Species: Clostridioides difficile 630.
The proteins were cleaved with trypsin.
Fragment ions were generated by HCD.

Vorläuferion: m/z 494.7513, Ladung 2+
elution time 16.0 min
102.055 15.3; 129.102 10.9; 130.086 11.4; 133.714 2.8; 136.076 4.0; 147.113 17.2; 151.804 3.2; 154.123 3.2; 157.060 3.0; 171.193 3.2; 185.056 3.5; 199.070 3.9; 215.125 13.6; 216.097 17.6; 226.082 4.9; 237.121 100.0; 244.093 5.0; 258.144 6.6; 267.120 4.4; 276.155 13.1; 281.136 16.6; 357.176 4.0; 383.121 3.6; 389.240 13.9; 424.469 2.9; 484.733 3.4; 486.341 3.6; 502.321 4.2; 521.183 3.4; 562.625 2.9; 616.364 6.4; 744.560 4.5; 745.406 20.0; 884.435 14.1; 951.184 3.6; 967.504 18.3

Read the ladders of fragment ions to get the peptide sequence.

Since the precursor at m/z 494.7513 has charge 2+, its neutral mass is 987.488 Da.

With water plus a proton (19.018) as the starting point, the y ladder from the C-terminus reads:
y1 147.113: +128.095 = K
y2 276.155: +129.042 = E
y3 389.240: +113.085 = L/I
y4 502.321: +113.081 = L/I
y5 616.364: +114.043 = N
y6 745.406: +129.042 = E
MH+ exceeds the last y ion by 243.09, corresponding to a gap that fits D + Q, or E + N, or G + W (order open)

The steps fix (243.09 Da)ENLLEK, where a mass stands for residues that they leave open. Leu and Ile weigh the same, so both are written L.

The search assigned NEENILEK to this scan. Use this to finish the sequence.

243.09: NE, 243.086 by calculation
The peptide's calculated mass is 987.487 Da.

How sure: 99%
Peak annotations: y1 (147.113) | y2 (276.155) | y3 (389.240) | y4 (502.321) | y5 (616.364) | y6 (745.406) | b2 (244.093) | y1-H2O (129.102) | y1-NH3 (130.086) | y2-H2O (258.144) | b2-H2O (226.082) | a2 (216.097) | int ENI (357.176) | imm E (102.055)